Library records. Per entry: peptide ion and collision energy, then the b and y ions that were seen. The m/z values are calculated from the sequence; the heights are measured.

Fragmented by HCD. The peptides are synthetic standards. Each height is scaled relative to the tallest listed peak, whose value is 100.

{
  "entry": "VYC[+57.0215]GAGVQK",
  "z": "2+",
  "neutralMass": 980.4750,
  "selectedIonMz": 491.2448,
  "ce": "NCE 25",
  "mz": [719.350,559.320,441.711,263.139,360.179,882.414,423.170,431.261,275.171,502.298,147.113,280.164,608.250,707.318,835.377,374.240,551.228,480.191],
  "I": [100,35,27,26,18,16,9,5,3,3,3,1,1,1,1,1,1,1],
  "assignment": ["y7","y6","y8^2","b2","y7^2","y8","b3","y4","y2","y5","y1","y6^2","b6","b7","b8","y3","b5","b4"]
}

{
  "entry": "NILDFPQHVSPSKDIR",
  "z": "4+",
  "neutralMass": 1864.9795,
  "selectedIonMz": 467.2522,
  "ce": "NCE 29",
  "mz": [288.203,632.344,421.898,705.878,802.442,763.392,519.788,470.921,715.410,403.230,228.134,901.510,358.208,1038.569,583.817,509.263,401.725,618.357,175.119,546.958,451.259,531.325,346.861,341.218,1166.628,456.245,624.822,668.338,266.166,819.934],
  "I": [100,84,45,36,31,31,28,25,22,22,22,13,13,9,9,8,7,7,6,6,5,4,2,2,1,1,1,1,1,1],
  "assignment": ["y2","y11^2","y11^3","y12^2","y7","y13^2","y9^2","y12^3","y6","y3","b2","y8","y6^2","y9","y10^2","y13^3","y7^2","y5","y1","y14^3","y8^2","y4","y9^3","b3","y10","b4","b11^2","b12^2","y4^2","y14^2"]
}

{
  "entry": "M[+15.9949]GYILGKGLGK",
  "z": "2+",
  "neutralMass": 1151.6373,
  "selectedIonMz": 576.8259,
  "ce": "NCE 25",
  "mz": [368.127,672.440,559.356,785.524,481.212,205.064,204.134,374.240,594.296,948.588,949.518,474.797,1005.609,147.113,502.335,503.308,317.218,393.266,1006.539,836.433,779.412,651.317,503.773,336.724],
  "I": [100,93,89,85,36,32,31,25,23,17,15,14,11,9,6,6,5,4,4,3,3,3,1,1],
  "assignment": ["b3","y7","y6","y8","b4","b2","y2","y4","b5","y9","b9","y9^2","y10","y1","y5","y10^2","y3","y8^2","b10","b8","b7","b6","b10^2","y7^2"]
}

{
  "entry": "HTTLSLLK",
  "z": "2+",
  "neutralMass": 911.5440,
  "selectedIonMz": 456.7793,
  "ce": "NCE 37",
  "mz": [147.113,239.114,260.197,540.278,453.246,460.313,775.492,653.362,674.445,340.162,373.281,573.397,270.642,766.446],
  "I": [100,68,44,33,17,16,13,12,10,10,9,5,2,2],
  "assignment": ["y1","b2","y2","b5","b4","y4","y7","b6","y6","b3","y3","y5","b5^2","b7"]
}

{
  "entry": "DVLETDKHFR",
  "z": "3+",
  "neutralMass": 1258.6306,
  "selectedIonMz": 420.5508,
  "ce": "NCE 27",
  "mz": [523.275,466.733,402.212,215.103,459.246,803.416,322.187,587.341,294.174,175.119,702.368,351.688,932.458,230.127,572.809,328.187,457.229],
  "I": [100,31,29,19,14,12,7,6,5,5,4,3,2,2,1,1,1],
  "assignment": ["y8^2","y7^2","y6^2","b2","y3","y6","y2","y4","y4^2","y1","y5","y5^2","y7","y3^2","y9^2","b3","b4"]
}